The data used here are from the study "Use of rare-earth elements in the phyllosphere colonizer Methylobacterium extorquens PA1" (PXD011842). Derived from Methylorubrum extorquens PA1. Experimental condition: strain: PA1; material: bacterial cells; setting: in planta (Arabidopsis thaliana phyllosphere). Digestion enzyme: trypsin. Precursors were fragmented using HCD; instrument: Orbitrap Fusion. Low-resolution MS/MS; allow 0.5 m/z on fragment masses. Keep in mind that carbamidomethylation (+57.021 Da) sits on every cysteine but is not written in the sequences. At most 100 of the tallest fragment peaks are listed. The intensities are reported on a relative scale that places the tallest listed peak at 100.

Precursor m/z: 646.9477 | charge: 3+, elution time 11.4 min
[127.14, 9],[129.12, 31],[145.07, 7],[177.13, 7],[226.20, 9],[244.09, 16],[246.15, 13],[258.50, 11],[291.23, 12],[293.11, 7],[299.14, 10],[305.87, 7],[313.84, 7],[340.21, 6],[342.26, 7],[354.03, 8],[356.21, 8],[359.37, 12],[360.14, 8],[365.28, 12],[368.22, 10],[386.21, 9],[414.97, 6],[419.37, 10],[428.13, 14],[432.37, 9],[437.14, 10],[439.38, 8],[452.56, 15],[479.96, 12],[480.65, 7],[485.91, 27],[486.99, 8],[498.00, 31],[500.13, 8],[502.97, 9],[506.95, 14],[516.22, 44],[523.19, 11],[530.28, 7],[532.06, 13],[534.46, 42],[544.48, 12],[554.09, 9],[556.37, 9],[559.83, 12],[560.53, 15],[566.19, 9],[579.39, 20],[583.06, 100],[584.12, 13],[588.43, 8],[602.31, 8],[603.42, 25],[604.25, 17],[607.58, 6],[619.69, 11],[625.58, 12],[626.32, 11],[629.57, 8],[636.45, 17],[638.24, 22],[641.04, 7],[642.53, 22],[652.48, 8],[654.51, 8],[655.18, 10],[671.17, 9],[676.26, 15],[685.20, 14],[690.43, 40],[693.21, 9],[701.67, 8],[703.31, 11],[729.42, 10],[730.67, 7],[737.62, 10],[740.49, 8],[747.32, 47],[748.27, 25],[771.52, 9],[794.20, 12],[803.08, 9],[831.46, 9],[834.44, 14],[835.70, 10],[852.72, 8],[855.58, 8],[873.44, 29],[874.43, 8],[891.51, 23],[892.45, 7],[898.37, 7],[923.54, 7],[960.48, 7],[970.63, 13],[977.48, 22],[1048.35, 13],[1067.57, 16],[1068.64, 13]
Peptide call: SGTAN(deam)STGANDAGSGSSPGASGK [more likely than not, 75%]; or SGTANSTGAN(deam)DAGSGSSPGASGK [less likely, 20%]
Neutral mass: 1937.821 Da
Identified fragments, taking the likeliest candidate:
y_3: 291.23
y_5: 419.37
y_6: 516.22
y_7: 603.42
y_8: 690.43
y_9: 747.32
y_10: 834.44
y_11: 891.51
b_2: 145.07
b_3: 246.15
b_11: 977.48
b_15 2+: 625.58
y_1-H2O: 129.12
y_9-H2O: 729.42
y_13-H2O 2+: 530.28
b_2-H2O: 127.14
b_7-H2O: 602.31
b_11-NH3: 960.48
precursor-H2O 3+: 641.04
y_11 13C: 892.45